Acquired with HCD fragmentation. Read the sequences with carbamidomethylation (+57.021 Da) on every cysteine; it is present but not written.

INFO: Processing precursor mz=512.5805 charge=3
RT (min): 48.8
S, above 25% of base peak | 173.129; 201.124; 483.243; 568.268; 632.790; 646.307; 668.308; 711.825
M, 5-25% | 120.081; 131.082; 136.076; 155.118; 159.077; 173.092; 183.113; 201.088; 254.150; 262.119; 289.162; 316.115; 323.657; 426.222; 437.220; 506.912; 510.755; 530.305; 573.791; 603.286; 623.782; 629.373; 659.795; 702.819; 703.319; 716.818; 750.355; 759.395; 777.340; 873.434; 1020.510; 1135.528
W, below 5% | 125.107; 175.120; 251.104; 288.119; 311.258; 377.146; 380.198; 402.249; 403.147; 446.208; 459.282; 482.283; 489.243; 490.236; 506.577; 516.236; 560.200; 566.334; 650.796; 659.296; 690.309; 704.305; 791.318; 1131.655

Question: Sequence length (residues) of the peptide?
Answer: It has 14 residues.

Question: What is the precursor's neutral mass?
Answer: M = (m/z − 1.00728) × 3 = 1534.720 Da.

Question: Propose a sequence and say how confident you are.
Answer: LSAEDFNIYGHGGR (confidence 0.99)

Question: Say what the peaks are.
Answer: immonium F at 120.081, int SA-CO at 131.082, immonium Y at 136.076, int SA at 159.077, int AE-CO at 173.092, a2 at 173.129, y1 at 175.120, b2-H2O at 183.113, int AE at 201.088, b2 at 201.124, b3-H2O at 254.150, int FN at 262.119, int SAE at 288.119, y3 at 289.162, int AED at 316.115, y6++ at 323.657, int DFN at 377.146, y7++ at 380.198, int SAED at 403.147, y4 at 426.222, y8++ at 437.220, y5 at 483.243, precursor-H2O+++ at 506.577, precursor-H2O+++ 13C at 506.912, y9++ at 510.755, b5 at 516.236, y10++ at 568.268, y11-H2O++ at 623.782, y11++ at 632.790, y6 at 646.307, y12-H2O++ at 659.296, y12-NH3++ at 659.795, y12++ at 668.308, y13-H2O++ at 702.819, y13-H2O++ 13C at 703.319, y13++ at 711.825, y7 at 759.395, b7 at 777.340, y8 at 873.434, y9 at 1020.510, y10 at 1135.528

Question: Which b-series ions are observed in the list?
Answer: b2, b5 and b7.

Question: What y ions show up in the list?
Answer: y1, y3, y4, y5, y6, y7, y8, y9, y10, y11, y12 and y13.

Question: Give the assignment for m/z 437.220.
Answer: m/z 437.220: y8++, the last 8 residues (NIYGHGGR), charge 2+.